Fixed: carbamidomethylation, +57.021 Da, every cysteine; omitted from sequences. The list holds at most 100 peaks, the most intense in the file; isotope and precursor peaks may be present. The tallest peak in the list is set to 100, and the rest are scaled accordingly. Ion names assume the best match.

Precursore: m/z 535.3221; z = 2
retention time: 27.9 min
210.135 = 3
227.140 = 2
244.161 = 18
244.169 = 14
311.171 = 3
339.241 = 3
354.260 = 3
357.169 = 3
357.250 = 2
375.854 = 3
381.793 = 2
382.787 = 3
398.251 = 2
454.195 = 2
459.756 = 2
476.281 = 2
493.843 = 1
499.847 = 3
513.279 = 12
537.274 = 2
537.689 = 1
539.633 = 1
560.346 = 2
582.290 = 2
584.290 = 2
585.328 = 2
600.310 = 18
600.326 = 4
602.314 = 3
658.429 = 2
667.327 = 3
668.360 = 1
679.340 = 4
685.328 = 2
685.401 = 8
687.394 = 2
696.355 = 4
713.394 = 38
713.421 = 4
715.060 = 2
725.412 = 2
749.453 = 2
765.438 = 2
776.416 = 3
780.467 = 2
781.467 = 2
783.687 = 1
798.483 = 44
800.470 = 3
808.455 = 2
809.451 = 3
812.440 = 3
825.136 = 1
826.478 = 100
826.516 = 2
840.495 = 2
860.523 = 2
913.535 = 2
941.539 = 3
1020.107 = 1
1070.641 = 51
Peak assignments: 826.48 [b8] | 798.48 [a8] | 713.39 [b7] | 600.31 [b6] | 513.28 [b5] | 685.40 [a7] | 339.24 [y3-18] | 809.45 [b8-17] | 913.54 [y9] | 227.14 [y2-17] | 398.25 [b4] | 357.25 [y3]
Top candidate: RLGADSLIPK (high, 99%)
PTMs: none | Elemental formula: C47H84N14O14 | Calculated mass: 1068.6291 Da | Bonds covered: 6 of 9 | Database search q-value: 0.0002 | Protein: Energy-dependent translational throttle protein EttA (ettA, A0A0H3CA59) | Stretches of unproven order: L2-A4, P9-K10

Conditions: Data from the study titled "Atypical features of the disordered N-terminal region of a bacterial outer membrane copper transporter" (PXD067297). Sample origin: Caulobacter vibrioides NA1000. The sample: strain: NA1000; medium: PYE. Protease used: trypsin. Instrument | timsTOF Pro.